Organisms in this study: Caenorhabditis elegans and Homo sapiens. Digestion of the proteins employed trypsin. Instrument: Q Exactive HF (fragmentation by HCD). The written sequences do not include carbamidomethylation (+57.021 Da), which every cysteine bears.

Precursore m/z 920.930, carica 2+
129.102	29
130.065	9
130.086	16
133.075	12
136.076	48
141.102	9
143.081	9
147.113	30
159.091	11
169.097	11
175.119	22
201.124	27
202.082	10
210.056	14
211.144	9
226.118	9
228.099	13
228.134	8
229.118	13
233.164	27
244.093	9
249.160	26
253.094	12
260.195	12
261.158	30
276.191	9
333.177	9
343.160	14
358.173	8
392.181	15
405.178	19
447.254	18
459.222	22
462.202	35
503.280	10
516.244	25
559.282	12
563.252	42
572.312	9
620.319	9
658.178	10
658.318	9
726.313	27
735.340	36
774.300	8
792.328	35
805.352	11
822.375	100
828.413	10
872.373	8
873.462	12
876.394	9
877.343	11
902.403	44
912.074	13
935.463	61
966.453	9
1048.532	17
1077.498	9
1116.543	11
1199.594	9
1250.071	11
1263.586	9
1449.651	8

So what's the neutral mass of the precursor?
From (m/z − 1.00728) × 2 we get 1839.845 Da.

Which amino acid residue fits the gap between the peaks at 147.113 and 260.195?
The gap amounts to 113.082; the matching residue is leucine or isoleucine (L/I) at residue mass 113.084.

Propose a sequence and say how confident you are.
YLDWM(ox)NEEQLNELK
How sure: 0.99

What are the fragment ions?
129.102  y1-H2O
130.086  y1-NH3
136.076  Y immonium
147.113  y1
159.091  W immonium
249.160  a2
260.195  y2
392.181  b3
503.280  y4
873.462  y7
1116.543  y9
1263.586  y10
1449.651  y11